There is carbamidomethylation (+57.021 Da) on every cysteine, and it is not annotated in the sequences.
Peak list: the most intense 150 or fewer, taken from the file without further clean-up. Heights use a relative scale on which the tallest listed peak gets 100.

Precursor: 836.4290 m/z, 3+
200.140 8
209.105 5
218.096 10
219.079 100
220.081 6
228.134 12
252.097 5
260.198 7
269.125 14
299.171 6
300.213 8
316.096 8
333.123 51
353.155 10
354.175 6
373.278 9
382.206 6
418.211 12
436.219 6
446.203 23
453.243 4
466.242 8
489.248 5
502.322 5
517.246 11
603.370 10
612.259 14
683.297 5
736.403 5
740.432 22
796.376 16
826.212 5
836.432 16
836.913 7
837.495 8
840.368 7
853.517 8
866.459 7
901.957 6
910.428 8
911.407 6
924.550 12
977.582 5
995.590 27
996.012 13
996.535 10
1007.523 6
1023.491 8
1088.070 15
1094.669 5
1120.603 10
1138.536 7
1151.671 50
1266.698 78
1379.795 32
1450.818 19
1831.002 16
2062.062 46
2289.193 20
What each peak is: y2 +LK (260.198), y3 +L (373.278), y4 +E (502.322), y5 +T (603.370), y6 +H (740.432), y7 +L (853.517), y8 +A (924.550), y9 +A (995.590), y10 +V (1094.669), y11 +G (1151.671), y12 +N[+0.9840] (1266.698), y13 +I (1379.795), y14 +A (1450.818), y17²⁺ +GSH (866.459), y18 +V (1831.002), y19²⁺ +C (996.012), y20 +A (2062.062), y21²⁺ +L (1088.070), y22 +N (2289.193), b2 +M[+15.9949]A (219.079), b3 +N (333.123), b4 +L (446.203), b5 +A (517.246), y9-H2O (977.582), b3-CH4SO (269.125), b3-NH3 (316.096), b4-CH4SO (382.206), b5-CH4SO (453.243), a4 (418.211), a5 (489.248), precursor³⁺ (836.432), internal-NL-CO (200.140), internal-HA (209.105), internal-NL (228.134), internal-ANL (299.171), internal-GSHA (353.155), b2 13C (220.081)
Sequence: M[+15.9949]ANLACVGSHAIN[+0.9840]GVAALHTELLK
Estimated confidence: high
Mods: oxidation on M1 and deamidation on N13
Chemical formula: C107H179N31O34S2
Calculated monoisotopic mass: 2506.2672 Da
Bond coverage: 19 of 23

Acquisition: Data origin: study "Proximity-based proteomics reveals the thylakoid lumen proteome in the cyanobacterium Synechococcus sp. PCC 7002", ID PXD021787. Organisms in this study: Synechococcus sp. and Picosynechococcus sp. PCC 7002. Experimental condition: strain: PCC 7002; material: cells; medium: A+ medium, 37 °C, continuous light; treatment: biotin-phenol 2.5 mM 30 min then H2O2 10 mM 1 min (APEX2 labelling); extract: streptavidin enrichment of biotinylated proteins, on-bead trypsin digest. The proteins had been digested by trypsin. Spectrometer: Q Exactive HF-X. Fragment peaks have been charge-reduced to 1+ wherever their charge could be determined.